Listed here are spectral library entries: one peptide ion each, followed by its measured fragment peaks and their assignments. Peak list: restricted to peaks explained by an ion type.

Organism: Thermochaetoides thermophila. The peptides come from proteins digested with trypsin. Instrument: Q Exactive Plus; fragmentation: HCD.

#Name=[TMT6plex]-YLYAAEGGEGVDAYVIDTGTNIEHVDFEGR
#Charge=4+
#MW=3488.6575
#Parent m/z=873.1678
115.050 / 6 <internal GG>
136.075 / 34 <imm(Y)>
187.071 / 27 <internal EG>
201.087 / 8 <internal AE>
230.170 / 8 <cleaved tag>
232.140 / 15 <y(2)+>
235.107 / 9 <internal YA>
235.144 / 9 <internal YV-CO>
244.092 / 24 <internal EGG>
263.138 / 9 <internal YV>
272.123 / 11 <internal AAE>
301.113 / 9 <internal GGEG>
343.160 / 6 <internal GEGV>
350.134 / 26 <internal DAY>
361.182 / 6 <y(3)+>
393.232 / 10 <b(1)+>
449.202 / 14 <internal VDAY>
506.317 / 26 <b(2)+>
508.250 / 29 <y(4)+>
623.277 / 28 <y(5)+>
669.380 / 47 <b(3)+>
687.324 / 7 <y(12)++>
722.347 / 20 <y(6)+>
737.848 / 27 <y(13)++>
740.417 / 100 <b(4)+>
786.854 / 6 <y(14)-NH3++>
795.363 / 25 <y(14)++>
811.454 / 92 <b(5)+>
843.396 / 7 <y(15)-NH3++>
851.904 / 28 <y(15)++>
859.404 / 37 <y(7)+>
901.437 / 20 <y(16)++>
912.501 / 6 <a(6)+>
940.497 / 68 <b(6)+>
982.969 / 13 <y(17)++>
988.447 / 40 <y(8)+>
997.517 / 29 <b(7)+>
1018.489 / 6 <y(18)++>
1054.539 / 29 <b(8)+>
1075.999 / 9 <y(19)++>
1101.529 / 12 <y(9)+>
1183.573 / 18 <b(9)+>
1215.573 / 15 <y(10)+>
1240.603 / 29 <b(10)+>
1316.621 / 8 <y(11)+>
1373.644 / 18 <y(12)+>
1474.689 / 13 <y(13)+>
1589.720 / 15 <y(14)+>
1702.800 / 5 <y(15)+>
$$$$
ID confidence: firm, 99%